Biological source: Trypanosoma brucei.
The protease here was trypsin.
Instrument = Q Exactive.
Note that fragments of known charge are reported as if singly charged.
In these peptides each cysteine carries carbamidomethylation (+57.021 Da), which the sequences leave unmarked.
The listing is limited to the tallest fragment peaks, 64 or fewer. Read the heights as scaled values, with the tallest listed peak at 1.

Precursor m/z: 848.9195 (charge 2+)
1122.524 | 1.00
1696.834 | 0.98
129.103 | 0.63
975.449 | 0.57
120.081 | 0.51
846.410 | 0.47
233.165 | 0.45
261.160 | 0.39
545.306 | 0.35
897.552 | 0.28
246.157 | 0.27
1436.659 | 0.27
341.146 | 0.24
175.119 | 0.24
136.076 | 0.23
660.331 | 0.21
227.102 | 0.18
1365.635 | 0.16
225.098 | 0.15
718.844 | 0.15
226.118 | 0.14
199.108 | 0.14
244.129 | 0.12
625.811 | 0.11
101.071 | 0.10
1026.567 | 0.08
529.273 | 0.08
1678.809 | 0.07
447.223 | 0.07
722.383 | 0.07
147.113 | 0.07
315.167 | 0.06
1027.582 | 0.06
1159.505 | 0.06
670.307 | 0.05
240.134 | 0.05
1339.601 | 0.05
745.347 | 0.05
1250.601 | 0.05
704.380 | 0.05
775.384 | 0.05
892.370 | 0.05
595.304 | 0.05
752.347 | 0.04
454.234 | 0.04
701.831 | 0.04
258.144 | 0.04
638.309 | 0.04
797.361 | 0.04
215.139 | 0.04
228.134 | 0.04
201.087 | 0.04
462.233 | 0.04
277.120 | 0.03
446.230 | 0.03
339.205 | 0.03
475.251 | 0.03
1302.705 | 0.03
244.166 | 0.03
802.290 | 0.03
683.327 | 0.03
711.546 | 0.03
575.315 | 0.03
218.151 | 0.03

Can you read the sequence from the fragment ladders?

The neutral mass calculated from the precursor m/z 848.9195 and charge 2+ is 1695.824 Da.

y series | from C-terminus | start H2O + H+ (19.018):
y1 175.119: +156.101 = R
y2 246.157: +71.038 = A
y4 446.230: +200.073 = a gap, perhaps A + E
y5 545.306: +99.076 = V
y6 660.331: +115.025 = D
y7 846.410: +186.079 = W
y8 975.449: +129.039 = E
y9 1122.524: +147.075 = F
y10 1250.601: +128.077 = K
y11 1365.635: +115.034 = D
y12 1436.659: +71.024 = A
Subtracting the last y ion from MH+: 260.17 = residues not identified by this step

b ladder, read from the N-terminal end, beginning with a proton (1.007):
b2 261.160: +260.153 = a gap, perhaps F + L/I
b? 447.223: +186.063 = a gap, perhaps W, or A + D, or E + G
b? 575.315: +128.092 = K
b? 722.383: +147.068 = F

Sequence with mass gaps: (260.153 Da)ADKFEWDV(200.073 Da)AR.

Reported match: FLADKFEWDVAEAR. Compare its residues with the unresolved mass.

260.153: FL, 260.152 by calculation
200.073: AE, 200.080 by calculation
The whole peptide comes to 1695.826 Da, against 1695.824 measured.

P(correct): 99%
Peak annotations: 1122.524 is y9, 1696.834 is p, 975.449 is y8, 120.081 is immonium F, 846.410 is y7, 233.165 is a2, 261.160 is b2, 545.306 is y5, 246.157 is y2, 1436.659 is y12, 175.119 is y1, 660.331 is y6, 1365.635 is y11, 718.844 is y12^2, 244.129 is int(DK), 625.811 is y10^2, 447.223 is b4, 722.383 is b6, 315.167 is int(ADK), 1250.601 is y10, 704.380 is b6-18, 775.384 is y13^2, 201.087 is int(AE), 462.233 is int(ADKF), 277.120 is int(FE), 446.230 is y4, 683.327 is y11^2, 575.315 is b5